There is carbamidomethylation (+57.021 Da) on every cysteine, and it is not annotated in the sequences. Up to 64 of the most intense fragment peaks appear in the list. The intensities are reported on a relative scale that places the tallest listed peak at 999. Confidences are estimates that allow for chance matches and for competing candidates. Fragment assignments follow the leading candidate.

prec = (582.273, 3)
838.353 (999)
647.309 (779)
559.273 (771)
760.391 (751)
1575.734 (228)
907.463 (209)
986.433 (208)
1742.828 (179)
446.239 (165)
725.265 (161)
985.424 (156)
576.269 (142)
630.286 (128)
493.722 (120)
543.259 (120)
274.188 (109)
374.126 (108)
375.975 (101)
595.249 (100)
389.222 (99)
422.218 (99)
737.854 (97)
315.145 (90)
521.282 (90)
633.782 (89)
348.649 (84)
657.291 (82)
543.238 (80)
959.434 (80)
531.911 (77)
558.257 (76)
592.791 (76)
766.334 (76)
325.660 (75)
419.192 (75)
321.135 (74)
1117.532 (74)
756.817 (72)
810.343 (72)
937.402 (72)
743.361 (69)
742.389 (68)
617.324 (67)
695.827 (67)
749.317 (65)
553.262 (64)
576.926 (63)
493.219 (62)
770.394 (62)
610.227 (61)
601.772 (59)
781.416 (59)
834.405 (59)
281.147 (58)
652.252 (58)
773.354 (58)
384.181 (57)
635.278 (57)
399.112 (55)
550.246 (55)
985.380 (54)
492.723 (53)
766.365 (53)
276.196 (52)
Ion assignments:
274.188,y2
389.222,y3
446.239,y4
647.309,y6
760.391,y7
907.463,y8
725.265,b8
838.353,b9
985.424,b10
543.259,y5-NH3
630.286,y6-NH3
742.389,y7-H2O
743.361,y7-NH3
576.269,precursor-H2O+++
399.112,internal-TSAD[Cation:Al]
Interpretation: APTSADSALFLSNGDVR with an aluminium ion in place of three protons (+23.958 Da); the site is not settled
How sure: 40%
Could also be: anything else (60%)
Observed mass: 1743.797 Da

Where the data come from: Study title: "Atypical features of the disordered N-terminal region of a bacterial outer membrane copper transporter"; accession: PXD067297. Sample organism: Caulobacter vibrioides NA1000. Proteolysis was carried out with trypsin. Measured on timsTOF Pro.